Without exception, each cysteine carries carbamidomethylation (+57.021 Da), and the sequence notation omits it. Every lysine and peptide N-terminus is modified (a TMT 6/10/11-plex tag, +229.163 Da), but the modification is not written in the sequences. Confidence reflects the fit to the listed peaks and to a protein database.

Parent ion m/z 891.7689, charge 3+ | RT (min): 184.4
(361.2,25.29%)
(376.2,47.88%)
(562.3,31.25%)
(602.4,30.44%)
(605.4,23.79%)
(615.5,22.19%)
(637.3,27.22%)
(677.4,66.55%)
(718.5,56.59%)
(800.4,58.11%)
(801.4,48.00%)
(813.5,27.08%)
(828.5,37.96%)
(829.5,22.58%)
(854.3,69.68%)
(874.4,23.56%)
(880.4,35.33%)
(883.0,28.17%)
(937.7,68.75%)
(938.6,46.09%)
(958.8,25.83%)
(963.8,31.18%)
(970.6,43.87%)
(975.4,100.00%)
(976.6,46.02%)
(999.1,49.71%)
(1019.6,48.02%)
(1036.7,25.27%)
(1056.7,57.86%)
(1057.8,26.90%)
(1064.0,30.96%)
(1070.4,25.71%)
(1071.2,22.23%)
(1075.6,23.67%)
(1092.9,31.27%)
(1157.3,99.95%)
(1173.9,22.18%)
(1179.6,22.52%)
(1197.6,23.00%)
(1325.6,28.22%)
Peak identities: no ion series assigned
Candidate: no reliable match
Observed mass: 2672.285 Da

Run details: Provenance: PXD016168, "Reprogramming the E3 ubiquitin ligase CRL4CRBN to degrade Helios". The biological material was derived from Homo sapiens. Conditions of this sample: run type: fraction series; strain: Jurkat; material: cells; health: T-cell acute lymphoblastic leukemia cell line; time: 4 hours; tmt channels: vehicle (DMSO) x3, ALV1 1 µM, ALV2 1 µM; fraction: 3. Digestion was done with trypsin. The instrument was Orbitrap Fusion Lumos, and the fragmentation method was CID. Fragment m/z values are accurate only to about 0.5.